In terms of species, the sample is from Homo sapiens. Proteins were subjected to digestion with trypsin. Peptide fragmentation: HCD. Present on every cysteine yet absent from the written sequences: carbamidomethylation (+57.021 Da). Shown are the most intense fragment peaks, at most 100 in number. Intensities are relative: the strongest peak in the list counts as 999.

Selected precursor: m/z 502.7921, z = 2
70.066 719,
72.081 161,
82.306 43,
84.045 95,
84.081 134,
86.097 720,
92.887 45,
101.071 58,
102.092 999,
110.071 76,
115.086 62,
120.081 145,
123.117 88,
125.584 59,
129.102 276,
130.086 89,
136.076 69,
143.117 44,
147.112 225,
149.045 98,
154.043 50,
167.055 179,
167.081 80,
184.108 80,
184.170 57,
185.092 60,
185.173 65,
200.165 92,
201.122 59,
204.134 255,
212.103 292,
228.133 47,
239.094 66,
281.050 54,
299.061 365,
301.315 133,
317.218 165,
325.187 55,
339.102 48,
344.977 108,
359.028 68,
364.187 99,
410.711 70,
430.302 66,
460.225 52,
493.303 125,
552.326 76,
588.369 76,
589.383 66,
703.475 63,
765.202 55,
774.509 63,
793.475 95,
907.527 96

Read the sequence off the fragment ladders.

The neutral mass calculated from the precursor m/z 502.7921 and charge 2+ is 1003.570 Da.

y ladder, read from the C-terminal end, beginning with water plus a proton (19.018):
y1 147.112: +128.094 = K
y2 204.134: +57.022 = G
y3 317.218: +113.084 = L/I
y4 430.302: +113.084 = L/I
y? 793.475: +363.173 = an unresolved gap
y? 907.527: +114.052 = N
From the final y ion to the whole peptide (MH+): 97.05 = P

b ladder from the N-terminus, baseline proton = 1.007:
b2 212.103: +211.096 = a gap consistent with N + P
b3 325.187: +113.084 = L/I

Given the precursor mass, the b ion at 325.187 and the y ion at 430.302 break bonds that are 250.10 apart: a gap consistent with S + Y

These singly charged ions give only part of the sequence: PNL(250.10 Da)LLGK. Read L as L or I.

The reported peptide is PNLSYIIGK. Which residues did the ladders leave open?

The gap of 250.10 is SY, calculated 250.095.
Whole peptide: calculated 1003.570 Da, measured 1003.570.

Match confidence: very strong, 99%
Interpreted peaks: {"70.07": "imm P", "84.08": "imm K-17", "86.10": "imm L/I", "129.10": "y_1-18", "130.09": "y_1-17", "136.08": "imm Y", "147.11": "y_1", "184.11": "a_2", "204.13": "y_2", "212.10": "b_2", "317.22": "y_3", "325.19": "b_3", "364.19": "int(LSY)", "430.30": "y_4", "793.48": "y_7", "907.53": "y_8"}